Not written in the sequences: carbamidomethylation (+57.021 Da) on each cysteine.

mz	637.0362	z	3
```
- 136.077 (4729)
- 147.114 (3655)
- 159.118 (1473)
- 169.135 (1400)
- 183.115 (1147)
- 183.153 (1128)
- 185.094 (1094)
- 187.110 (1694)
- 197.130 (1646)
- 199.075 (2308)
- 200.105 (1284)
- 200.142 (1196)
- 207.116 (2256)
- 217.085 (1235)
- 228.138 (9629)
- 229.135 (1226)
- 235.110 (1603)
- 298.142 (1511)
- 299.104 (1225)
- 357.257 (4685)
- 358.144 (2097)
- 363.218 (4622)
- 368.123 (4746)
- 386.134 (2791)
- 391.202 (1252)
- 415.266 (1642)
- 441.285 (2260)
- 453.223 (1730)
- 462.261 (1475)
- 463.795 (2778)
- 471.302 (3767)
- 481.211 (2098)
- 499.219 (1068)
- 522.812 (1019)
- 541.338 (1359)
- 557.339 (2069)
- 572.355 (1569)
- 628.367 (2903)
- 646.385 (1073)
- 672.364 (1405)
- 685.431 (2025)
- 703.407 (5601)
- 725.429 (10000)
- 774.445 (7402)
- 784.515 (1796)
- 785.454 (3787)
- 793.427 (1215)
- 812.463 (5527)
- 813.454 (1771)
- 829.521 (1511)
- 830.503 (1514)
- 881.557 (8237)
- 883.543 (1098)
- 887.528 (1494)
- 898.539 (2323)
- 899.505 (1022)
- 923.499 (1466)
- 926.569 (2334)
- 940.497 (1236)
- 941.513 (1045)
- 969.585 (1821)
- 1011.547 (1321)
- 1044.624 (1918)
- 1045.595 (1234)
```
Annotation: 147.114 -> y1 +K | 357.257 -> y3 +PL | 628.367 -> y6 +AAE | 725.429 -> y7 +P | 363.218 -> y7²⁺ | 812.463 -> y8 +S | 1011.547 -> y10 +AQ | 187.110 -> b2 +VS | 557.339 -> b5 +EIK | 672.364 -> b6 +D | 785.454 -> b7 +I | 898.539 -> b8 +L | 969.585 -> b9 +A | 923.499 -> y9-NH3 | 298.142 -> b3-H2O | 703.407 -> b14-H2O²⁺
Likeliest peptide: VSEIKDILAQSPAAEPLK - 0.99
Error: +15.7 ppm
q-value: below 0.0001
From protein: Laminin subunit beta-1 (LAMB1, P07942)
Residues: 1227-1244
Taxon: Homo sapiens
Measured neutral mass: 1908.087 Da
Stretches of unproven order: V1-S2, E3-K5, A13-E15, P16-L17

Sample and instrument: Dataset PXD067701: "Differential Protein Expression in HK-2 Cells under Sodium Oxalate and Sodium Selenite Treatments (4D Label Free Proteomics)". Taxon: Homo sapiens. Experimental condition: strain: HK-2; material: cells; treatment: sodium oxalate. Proteins were subjected to digestion with trypsin. Mass spectrometer Q Exactive, fragmentation HCD.